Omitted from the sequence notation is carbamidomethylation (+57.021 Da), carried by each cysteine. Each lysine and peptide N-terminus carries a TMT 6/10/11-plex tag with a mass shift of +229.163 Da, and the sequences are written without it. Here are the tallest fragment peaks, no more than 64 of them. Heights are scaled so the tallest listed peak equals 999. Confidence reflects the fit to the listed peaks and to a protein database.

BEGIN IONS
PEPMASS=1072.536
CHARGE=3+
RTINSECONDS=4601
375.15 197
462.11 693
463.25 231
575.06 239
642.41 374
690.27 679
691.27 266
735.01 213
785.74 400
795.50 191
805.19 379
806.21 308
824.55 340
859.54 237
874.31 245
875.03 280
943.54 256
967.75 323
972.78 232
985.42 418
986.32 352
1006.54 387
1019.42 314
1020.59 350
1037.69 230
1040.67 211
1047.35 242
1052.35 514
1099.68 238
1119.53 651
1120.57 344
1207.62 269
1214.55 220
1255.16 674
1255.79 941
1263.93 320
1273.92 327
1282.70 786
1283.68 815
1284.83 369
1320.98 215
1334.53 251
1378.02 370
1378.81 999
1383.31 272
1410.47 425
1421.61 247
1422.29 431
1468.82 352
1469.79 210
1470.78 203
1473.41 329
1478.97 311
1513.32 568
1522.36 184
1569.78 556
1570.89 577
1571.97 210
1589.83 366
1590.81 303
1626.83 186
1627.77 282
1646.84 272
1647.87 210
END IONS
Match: VDPNGFFLYWTGPNMEVDTLDISSIR - near certain, 99%
Modified residues: only the fixed ones; Calculated mass: 3214.5848 Da; Matched intensity: 49%; From protein: 1-phosphatidylinositol 4,5-bisphosphate phosphodiesterase beta-3 (PLCB3, Q01970); Position in protein: 45-70; Species: Homo sapiens; Residues the ladder does not order: V1-F6, P13-N14, E16-V17, D18-L20, S24-R26
Identified fragments:
375.15: y3
462.11: y4
463.25: y4 isotope
690.27: y6
691.27: y6 isotope
735.01: b10^2
795.50: y14^2
859.54: b6
874.31: y16^2
967.75: y17^2
985.42: b15^2
1006.54: b7
1019.42: y9
1040.67: b16-H2O^2 or y18-NH3^2
1119.53: b8
1120.57: b8 isotope
1263.93: b20^2
1282.70: b9
1320.98: b21^2
1378.02: b22^2
1378.81: y12
1421.61: b23^2
1468.82: b10
1469.79: b10 isotope
1569.78: b11
1570.89: b11 isotope
1589.83: y14
1590.81: y14 isotope
1626.83: b12
1646.84: y15
1647.87: y15 isotope

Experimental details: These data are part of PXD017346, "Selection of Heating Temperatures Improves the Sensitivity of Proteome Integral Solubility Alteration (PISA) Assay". Sample: Homo sapiens. Sample conditions: material: cell line lysate. The digestion used trypsin. Data were collected with CID fragmentation on Orbitrap Fusion. Fragment tolerance: 0.5 m/z.